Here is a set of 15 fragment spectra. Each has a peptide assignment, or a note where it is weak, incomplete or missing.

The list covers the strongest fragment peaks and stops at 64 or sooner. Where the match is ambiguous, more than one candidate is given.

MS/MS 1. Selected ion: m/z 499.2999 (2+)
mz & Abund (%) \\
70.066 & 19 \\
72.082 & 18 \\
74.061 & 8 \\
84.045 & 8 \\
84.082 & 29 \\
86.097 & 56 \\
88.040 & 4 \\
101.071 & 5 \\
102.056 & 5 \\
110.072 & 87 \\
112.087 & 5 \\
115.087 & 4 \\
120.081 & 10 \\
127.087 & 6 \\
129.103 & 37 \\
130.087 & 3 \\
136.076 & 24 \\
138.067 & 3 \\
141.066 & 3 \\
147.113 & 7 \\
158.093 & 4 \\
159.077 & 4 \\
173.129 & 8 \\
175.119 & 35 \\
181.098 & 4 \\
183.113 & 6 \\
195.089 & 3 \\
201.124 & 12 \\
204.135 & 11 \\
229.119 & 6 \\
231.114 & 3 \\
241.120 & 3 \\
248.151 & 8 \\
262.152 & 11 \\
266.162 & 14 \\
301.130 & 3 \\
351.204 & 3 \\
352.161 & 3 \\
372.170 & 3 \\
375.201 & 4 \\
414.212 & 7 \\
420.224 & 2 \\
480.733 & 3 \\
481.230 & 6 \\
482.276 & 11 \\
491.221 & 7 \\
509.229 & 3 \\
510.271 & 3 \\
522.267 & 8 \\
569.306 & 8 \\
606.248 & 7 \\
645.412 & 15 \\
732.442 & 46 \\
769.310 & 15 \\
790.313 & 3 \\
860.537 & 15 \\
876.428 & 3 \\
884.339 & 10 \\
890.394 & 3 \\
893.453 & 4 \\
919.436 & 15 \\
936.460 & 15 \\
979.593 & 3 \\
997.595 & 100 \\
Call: HKSPIIFR
Est. probability: 0.70
Lower-ranked matches: something else (0.30)
Fragment annotation: 997.595 = p | 110.072 = imm. H | 86.097 = imm. L/I | 732.442 = y6 | 175.119 = y1 | 84.082 = imm. K-NH3 | 70.066 = imm. P | 645.412 = y5 | 860.537 = y7 | 266.162 = b2 | 120.081 = imm. F | 248.151 = b2-H2O | 112.087 = imm. R-NH3 | 158.093 = y1-NH3

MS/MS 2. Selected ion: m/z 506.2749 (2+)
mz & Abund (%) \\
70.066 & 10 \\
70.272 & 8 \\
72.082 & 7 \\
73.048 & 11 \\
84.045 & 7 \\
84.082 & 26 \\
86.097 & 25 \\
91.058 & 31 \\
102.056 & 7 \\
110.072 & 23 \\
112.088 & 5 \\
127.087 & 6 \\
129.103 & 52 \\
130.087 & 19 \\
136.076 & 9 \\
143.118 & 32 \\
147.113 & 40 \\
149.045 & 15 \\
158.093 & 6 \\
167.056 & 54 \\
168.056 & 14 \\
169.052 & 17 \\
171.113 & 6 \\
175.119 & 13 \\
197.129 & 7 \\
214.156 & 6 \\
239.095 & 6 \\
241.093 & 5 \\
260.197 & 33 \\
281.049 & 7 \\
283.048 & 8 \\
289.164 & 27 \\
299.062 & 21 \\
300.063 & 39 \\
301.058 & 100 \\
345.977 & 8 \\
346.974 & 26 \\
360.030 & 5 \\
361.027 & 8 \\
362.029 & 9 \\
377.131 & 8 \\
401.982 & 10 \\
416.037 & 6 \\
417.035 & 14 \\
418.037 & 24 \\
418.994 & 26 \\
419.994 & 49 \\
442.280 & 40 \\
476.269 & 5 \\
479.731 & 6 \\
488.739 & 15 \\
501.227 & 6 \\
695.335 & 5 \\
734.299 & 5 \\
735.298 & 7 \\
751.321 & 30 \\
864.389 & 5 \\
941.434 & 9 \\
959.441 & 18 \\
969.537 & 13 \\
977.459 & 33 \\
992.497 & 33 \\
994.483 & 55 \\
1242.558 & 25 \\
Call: no peptide assigned

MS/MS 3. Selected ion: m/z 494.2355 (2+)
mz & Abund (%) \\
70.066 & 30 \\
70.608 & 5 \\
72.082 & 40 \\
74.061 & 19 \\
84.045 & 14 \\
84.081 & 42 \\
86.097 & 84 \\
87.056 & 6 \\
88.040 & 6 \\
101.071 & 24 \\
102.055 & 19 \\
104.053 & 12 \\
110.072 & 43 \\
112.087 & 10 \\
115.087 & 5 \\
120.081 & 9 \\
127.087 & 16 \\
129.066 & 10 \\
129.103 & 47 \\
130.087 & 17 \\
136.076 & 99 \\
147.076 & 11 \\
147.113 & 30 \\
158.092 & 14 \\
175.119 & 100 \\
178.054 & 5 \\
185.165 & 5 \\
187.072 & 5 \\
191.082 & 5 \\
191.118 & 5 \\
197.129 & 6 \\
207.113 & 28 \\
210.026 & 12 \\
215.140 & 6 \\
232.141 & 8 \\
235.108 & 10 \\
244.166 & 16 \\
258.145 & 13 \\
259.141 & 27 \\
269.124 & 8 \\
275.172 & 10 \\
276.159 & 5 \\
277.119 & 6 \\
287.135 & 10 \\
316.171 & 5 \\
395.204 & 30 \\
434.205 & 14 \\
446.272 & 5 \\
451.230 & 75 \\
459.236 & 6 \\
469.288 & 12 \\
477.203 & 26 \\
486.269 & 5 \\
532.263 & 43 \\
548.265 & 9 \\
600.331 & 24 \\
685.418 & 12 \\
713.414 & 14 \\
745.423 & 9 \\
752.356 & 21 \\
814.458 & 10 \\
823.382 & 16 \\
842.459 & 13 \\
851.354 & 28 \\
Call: unassigned

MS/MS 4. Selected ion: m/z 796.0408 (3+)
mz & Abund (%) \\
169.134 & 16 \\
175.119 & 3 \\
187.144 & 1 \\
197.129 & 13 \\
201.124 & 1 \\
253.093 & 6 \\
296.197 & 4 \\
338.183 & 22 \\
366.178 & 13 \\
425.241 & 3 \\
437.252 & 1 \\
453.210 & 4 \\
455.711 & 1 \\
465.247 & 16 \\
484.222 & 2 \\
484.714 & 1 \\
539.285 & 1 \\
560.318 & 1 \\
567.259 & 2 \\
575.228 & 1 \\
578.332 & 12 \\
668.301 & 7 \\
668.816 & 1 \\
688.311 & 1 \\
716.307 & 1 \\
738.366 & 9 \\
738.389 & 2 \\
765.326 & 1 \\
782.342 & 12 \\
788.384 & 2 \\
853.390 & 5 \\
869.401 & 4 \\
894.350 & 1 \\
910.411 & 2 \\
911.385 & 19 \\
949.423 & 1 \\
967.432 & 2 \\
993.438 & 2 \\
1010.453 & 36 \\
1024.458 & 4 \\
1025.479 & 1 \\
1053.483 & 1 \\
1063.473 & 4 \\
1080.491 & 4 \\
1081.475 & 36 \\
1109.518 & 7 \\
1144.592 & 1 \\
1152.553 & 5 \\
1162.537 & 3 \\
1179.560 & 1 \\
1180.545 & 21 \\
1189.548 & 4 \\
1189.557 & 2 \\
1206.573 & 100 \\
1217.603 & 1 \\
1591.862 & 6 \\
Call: no peptide assigned

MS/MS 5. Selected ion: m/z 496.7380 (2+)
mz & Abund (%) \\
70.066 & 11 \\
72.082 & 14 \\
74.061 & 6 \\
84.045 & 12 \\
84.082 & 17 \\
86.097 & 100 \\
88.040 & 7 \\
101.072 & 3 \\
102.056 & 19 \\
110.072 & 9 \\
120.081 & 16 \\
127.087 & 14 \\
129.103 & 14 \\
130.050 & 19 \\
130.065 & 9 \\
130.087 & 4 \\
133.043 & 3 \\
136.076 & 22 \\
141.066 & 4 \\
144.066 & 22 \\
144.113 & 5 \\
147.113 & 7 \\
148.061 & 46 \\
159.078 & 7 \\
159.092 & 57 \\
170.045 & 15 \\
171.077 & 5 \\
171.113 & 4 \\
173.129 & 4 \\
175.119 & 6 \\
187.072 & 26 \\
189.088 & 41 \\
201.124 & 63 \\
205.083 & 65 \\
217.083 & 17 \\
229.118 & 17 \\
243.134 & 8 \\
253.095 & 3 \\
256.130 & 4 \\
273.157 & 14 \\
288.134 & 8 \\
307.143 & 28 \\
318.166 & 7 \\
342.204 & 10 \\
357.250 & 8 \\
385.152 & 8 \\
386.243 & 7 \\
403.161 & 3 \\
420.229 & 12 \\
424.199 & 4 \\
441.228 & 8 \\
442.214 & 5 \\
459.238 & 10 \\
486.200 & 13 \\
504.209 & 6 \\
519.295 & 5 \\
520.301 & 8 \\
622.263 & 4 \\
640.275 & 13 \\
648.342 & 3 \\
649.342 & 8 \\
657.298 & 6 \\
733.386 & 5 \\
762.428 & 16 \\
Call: no confident match

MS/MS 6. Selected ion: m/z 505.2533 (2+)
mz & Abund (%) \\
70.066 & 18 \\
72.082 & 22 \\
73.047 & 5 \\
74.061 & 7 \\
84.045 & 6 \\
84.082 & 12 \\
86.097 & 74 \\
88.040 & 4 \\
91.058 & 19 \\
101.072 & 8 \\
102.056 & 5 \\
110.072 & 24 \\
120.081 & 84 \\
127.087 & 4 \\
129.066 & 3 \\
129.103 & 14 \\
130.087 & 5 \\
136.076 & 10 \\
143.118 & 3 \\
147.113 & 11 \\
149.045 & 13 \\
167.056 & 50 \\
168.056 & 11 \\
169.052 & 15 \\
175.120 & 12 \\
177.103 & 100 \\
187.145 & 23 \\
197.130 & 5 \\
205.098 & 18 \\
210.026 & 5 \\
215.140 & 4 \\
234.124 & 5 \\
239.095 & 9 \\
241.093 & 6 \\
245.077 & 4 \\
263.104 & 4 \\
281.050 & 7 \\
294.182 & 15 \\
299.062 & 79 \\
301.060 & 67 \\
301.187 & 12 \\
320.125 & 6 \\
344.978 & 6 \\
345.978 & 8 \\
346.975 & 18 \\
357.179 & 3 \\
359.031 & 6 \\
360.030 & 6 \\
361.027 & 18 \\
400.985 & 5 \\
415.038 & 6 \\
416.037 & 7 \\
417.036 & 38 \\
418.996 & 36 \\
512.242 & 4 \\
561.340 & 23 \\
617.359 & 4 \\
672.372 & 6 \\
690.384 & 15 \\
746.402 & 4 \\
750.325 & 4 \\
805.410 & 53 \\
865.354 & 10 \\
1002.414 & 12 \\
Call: GFDEGPLFK
Est. probability: 0.80
Lower-ranked matches: something else (0.20)
Fragment annotation: 177.103 = a2 | 120.081 = imm. F | 86.097 = imm. L/I | 805.410 = y7 | 561.340 = y5 | 205.098 = b2 | 70.066 = imm. P | 294.182 = y2 | 690.384 = y6 | 129.103 = y1-H2O | 84.082 = imm. K-NH3 | 147.113 = y1 | 84.045 = imm. E-H2O | 672.372 = y6-H2O | 320.125 = b3 | 130.087 = y1-NH3 | 102.056 = imm. E | 88.040 = imm. D

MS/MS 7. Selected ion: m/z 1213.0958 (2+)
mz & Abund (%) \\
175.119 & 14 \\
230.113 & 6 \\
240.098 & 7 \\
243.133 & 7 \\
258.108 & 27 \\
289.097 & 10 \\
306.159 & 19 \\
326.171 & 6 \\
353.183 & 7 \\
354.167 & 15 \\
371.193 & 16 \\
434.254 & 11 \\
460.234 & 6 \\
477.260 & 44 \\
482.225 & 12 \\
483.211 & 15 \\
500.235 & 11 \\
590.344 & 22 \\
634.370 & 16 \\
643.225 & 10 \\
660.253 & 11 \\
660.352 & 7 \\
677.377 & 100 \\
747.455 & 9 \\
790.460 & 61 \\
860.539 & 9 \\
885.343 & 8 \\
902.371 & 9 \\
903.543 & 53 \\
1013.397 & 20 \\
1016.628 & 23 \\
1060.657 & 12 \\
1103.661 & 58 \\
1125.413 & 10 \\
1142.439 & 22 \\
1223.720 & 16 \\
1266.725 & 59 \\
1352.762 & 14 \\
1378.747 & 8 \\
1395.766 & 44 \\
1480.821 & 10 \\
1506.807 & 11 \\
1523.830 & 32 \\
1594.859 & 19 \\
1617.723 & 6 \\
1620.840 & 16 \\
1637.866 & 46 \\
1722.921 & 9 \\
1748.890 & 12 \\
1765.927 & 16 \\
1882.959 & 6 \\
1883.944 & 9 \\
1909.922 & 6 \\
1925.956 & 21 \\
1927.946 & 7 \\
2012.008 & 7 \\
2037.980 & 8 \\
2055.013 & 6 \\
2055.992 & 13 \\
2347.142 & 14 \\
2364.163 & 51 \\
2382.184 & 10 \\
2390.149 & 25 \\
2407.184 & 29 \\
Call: EQLESFASHQTSMAIYLSVQR
Est. probability: 0.85
Lower-ranked matches: something else (0.15)
Chemical formula: C105H165N29O35S; Monoisotopic mass: 2424.1744 Da; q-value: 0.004; Order not shown by the fragments: E1-Q2, S5-Q20
Fragment annotation: 258.108 = b2 | 1925.956 = y17 | 371.193 = b3 | 354.167 = b3-NH3 | 483.211 = b4-NH3 | 175.119 = y1 | 482.225 = b4-H2O | 500.235 = b4 | 2037.980 = y18-NH3 | 240.098 = b2-H2O | 353.183 = b3-H2O | 230.113 = a2 | 2055.013 = y18

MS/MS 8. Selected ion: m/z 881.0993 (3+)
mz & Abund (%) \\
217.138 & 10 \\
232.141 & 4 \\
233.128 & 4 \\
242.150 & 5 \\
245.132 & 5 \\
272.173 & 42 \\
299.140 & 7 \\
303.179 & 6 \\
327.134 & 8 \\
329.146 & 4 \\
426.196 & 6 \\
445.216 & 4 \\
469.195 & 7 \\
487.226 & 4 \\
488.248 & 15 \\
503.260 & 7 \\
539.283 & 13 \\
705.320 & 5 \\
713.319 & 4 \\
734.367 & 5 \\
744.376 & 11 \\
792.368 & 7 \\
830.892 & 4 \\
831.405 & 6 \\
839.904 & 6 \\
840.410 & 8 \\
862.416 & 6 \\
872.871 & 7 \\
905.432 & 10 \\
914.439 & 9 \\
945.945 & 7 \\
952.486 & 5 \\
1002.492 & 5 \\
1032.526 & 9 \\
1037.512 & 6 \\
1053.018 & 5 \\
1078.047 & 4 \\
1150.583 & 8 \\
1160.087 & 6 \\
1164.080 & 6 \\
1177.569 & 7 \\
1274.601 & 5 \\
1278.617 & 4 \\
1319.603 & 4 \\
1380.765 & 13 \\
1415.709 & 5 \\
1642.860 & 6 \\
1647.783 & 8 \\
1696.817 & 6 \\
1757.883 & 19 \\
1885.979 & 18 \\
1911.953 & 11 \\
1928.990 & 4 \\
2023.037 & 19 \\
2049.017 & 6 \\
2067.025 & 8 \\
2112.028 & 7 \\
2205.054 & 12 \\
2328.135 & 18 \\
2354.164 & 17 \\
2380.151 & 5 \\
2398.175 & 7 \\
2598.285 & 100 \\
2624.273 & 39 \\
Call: no peptide assigned

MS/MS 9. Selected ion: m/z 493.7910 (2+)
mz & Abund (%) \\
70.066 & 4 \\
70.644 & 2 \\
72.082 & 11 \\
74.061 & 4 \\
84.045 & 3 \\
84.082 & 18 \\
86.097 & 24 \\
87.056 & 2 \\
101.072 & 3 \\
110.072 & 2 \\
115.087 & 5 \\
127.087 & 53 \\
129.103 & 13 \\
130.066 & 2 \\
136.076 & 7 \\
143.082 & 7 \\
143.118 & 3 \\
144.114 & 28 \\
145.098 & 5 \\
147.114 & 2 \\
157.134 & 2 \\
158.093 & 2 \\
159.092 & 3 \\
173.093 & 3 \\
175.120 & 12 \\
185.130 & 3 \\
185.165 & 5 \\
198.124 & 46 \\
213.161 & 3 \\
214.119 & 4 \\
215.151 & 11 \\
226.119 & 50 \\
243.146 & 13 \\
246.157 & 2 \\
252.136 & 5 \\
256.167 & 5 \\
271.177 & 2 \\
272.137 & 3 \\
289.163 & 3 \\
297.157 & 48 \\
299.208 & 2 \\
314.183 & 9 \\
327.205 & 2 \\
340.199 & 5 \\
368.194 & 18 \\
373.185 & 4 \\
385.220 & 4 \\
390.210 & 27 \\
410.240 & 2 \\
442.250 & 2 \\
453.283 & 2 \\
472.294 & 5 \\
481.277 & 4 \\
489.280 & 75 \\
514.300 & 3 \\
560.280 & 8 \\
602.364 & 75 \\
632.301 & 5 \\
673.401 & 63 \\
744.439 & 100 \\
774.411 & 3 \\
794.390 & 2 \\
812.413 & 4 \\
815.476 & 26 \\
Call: no reliable match

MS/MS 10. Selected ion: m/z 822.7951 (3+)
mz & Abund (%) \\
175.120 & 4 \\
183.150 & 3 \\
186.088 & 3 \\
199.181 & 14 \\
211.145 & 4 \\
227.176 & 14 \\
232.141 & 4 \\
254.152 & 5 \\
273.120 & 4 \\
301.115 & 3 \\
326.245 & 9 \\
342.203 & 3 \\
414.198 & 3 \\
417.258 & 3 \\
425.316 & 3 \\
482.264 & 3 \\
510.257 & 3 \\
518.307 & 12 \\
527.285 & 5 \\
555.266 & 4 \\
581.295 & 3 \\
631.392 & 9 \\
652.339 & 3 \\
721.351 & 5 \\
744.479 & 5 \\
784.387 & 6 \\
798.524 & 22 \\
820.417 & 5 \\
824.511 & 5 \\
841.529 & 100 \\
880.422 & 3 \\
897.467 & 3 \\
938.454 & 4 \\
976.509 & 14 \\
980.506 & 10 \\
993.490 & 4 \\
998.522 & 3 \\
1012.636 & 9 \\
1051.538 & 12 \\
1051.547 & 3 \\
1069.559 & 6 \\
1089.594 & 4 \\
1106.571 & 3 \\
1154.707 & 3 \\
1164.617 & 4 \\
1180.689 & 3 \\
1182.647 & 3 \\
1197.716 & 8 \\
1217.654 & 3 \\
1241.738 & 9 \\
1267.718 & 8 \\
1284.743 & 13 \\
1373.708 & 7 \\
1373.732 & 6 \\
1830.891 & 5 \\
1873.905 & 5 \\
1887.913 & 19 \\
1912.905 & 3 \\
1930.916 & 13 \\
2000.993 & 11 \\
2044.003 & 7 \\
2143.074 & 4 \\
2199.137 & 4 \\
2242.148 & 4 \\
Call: not identified

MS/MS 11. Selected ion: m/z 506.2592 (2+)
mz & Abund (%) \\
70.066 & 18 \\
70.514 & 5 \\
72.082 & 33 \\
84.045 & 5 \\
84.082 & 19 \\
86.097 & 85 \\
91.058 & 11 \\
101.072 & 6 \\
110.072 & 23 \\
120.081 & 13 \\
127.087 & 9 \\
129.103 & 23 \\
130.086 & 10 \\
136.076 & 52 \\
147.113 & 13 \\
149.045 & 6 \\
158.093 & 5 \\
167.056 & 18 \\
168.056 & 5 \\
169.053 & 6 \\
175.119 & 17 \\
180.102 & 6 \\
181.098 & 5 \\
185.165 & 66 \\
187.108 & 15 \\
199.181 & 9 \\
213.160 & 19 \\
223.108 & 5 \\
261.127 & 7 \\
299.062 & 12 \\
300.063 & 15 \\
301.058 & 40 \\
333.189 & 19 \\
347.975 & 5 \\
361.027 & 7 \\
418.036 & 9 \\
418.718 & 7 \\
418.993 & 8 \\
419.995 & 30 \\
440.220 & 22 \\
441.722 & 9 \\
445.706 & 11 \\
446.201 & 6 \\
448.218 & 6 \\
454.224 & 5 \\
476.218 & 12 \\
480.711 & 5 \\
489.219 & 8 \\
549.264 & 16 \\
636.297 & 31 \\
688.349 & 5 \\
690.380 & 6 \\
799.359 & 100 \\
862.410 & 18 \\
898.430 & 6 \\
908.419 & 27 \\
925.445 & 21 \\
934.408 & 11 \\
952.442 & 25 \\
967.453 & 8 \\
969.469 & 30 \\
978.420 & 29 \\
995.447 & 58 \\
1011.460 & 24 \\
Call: LVYSTDTGR
Est. probability: 0.95
Chemical formula: C43H70N12O16; Monoisotopic mass: 1010.5033 Da; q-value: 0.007; Order not shown by the fragments: T7-G8
Fragment annotation: 799.359 = y7 | 86.097 = imm. L/I | 185.165 = a2 | 136.076 = imm. Y | 72.082 = imm. V | 636.297 = y6 | 333.189 = y3 | 213.160 = b2 | 175.119 = y1 | 549.264 = y5 | 448.218 = y4 | 898.430 = y8 | 158.093 = y1-NH3

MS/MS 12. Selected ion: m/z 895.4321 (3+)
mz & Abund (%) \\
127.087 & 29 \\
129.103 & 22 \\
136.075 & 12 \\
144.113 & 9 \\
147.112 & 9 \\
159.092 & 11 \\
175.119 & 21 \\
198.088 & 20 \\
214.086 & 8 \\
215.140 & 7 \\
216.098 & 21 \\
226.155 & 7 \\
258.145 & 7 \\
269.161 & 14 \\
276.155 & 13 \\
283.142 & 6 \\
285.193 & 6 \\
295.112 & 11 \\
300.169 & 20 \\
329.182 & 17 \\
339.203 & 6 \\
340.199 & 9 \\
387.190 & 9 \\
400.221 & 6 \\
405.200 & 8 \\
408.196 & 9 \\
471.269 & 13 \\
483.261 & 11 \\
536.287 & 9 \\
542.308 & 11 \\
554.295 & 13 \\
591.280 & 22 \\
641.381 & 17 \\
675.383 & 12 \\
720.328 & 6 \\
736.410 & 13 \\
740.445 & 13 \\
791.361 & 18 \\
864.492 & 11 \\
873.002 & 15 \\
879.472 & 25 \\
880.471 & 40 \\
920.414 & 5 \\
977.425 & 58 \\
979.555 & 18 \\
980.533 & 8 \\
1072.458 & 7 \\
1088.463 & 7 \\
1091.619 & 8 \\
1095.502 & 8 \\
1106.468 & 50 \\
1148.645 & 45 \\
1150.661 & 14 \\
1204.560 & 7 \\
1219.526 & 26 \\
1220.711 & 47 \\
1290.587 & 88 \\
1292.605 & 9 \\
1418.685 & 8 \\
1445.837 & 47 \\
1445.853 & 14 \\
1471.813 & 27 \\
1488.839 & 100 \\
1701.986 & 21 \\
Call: not identified

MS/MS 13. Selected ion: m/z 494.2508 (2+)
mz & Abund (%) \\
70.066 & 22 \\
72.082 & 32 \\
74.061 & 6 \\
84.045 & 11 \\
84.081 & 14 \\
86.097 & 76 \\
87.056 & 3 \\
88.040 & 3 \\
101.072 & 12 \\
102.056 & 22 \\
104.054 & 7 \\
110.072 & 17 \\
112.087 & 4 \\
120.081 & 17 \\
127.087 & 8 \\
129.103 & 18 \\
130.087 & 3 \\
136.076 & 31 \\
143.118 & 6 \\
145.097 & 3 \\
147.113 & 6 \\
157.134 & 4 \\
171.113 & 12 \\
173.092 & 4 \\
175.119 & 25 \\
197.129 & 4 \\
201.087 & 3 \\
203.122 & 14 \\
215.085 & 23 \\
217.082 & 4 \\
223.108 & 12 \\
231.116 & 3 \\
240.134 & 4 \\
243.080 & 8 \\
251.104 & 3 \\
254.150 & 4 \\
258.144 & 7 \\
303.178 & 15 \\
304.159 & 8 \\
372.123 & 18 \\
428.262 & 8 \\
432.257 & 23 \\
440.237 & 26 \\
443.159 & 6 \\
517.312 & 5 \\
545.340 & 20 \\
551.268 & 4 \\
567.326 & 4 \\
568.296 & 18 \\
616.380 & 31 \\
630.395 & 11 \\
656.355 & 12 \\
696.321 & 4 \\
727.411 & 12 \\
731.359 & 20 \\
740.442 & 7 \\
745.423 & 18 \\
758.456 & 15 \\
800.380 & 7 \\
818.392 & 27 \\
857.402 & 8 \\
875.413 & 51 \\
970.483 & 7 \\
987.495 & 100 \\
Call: [Gln->pyro-Glu]-QMELAAVSR
Est. probability: 0.35
Lower-ranked matches: [Gln->pyro-Glu]-QMEALAVSR (0.05); something else (0.60)
The peaks leave doubt about the order of one residue pair.
Fragment annotation for the first candidate: 987.495 = p | 86.097 = imm. L/I | 72.082 = imm. V | 616.380 = y6 | 175.119 = y1 | 215.085 = a2 | 432.257 = y4 | 102.056 = imm. E | 745.423 = y7 | 372.123 = b3 | 101.072 = imm. Q | 727.411 = y7-H2O | 84.045 = a1 | 243.080 = b2 | 104.054 = imm. M | 258.144 = AVS internal | 112.087 = imm. R-NH3 | 240.134 = AVS-H2O internal

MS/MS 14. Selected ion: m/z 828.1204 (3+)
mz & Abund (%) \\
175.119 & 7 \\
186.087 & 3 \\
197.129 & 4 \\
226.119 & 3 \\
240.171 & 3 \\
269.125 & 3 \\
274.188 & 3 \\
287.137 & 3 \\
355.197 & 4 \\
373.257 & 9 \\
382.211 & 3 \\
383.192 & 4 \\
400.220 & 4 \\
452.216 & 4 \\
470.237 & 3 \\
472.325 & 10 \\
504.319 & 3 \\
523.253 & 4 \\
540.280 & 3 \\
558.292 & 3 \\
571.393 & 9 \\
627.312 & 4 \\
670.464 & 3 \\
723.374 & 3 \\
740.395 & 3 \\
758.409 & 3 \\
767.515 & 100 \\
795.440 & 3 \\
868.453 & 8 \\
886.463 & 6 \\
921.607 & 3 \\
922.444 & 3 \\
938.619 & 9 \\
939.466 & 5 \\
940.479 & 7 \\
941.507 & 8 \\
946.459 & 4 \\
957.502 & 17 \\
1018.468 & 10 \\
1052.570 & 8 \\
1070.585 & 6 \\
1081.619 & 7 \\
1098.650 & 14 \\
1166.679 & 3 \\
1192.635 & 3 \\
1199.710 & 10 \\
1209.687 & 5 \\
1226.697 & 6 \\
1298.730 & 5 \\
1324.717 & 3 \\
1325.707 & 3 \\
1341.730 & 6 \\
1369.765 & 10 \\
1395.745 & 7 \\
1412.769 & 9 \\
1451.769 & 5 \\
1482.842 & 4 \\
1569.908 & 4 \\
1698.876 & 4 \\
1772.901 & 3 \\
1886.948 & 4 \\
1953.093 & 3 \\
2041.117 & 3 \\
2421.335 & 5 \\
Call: no reliable match

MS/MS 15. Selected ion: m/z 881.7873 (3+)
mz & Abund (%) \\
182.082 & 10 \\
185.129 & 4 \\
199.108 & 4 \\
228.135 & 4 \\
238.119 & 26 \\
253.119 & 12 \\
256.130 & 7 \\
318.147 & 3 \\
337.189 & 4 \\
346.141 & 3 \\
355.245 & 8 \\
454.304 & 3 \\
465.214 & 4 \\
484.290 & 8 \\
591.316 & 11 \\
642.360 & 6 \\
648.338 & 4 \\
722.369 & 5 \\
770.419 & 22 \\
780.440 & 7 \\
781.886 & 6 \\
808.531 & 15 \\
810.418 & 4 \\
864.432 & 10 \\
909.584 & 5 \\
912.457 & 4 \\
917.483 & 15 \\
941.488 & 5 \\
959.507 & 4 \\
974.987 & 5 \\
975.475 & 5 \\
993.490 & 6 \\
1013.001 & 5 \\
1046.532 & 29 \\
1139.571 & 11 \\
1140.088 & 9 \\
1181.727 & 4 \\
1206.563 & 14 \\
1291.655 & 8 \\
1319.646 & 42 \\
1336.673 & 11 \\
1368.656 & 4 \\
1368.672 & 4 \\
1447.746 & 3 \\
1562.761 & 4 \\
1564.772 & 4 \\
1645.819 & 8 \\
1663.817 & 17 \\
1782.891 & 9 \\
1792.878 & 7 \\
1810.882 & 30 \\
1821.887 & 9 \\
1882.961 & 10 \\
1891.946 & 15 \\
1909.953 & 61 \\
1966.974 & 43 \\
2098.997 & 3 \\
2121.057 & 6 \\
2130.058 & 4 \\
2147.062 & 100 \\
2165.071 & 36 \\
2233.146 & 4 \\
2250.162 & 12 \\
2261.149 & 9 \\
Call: none found

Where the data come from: The specimen is from Enterobacter cloacae. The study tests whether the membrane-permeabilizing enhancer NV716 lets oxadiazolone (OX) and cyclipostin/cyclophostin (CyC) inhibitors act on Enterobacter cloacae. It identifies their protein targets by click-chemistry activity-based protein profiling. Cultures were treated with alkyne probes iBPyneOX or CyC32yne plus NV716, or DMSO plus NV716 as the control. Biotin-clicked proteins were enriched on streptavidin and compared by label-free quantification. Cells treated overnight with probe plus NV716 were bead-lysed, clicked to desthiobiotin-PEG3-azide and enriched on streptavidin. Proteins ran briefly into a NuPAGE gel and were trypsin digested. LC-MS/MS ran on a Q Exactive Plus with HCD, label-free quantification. Protease used: trypsin. Instrument of acquisition: Q Exactive Plus. The software merged each recognised isotope cluster into one peak at charge 1.